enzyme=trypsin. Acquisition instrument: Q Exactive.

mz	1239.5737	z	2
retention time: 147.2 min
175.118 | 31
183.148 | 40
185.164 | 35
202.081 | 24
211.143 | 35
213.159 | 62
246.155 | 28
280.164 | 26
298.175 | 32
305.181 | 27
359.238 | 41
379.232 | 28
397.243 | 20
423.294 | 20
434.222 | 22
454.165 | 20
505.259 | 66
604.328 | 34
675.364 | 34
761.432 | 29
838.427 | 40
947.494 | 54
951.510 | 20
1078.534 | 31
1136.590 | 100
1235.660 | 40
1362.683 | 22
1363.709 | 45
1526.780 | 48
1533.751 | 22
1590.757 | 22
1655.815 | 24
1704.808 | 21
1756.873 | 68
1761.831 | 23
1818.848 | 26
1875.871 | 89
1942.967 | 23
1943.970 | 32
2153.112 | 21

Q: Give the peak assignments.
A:
y1 +R: 175.118
y2 +A: 246.155
y3 +L: 359.238
y7: 761.432
y9 +GE: 947.494
y10 +M: 1078.534
y14: 1362.683
y17 +GGG: 1533.751
y18 +G: 1590.757
y20 +GG: 1704.808
y21 +G: 1761.831
y22 +G: 1818.848
y23 +G: 1875.871
b2 +NS: 202.081

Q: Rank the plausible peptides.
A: NSNSSIGGGGGGGGGGGGLMGEMSAILAR
Confidence in the match: 99%

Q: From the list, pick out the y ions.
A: y1, y2, y3, y7, y9, y10, y14, y17, y18, y20, y21, y22 and y23.

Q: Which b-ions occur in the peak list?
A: b2.

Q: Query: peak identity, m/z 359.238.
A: The ion y3 accounts for m/z 359.238: the last 3 residues (LAR), charge 1+.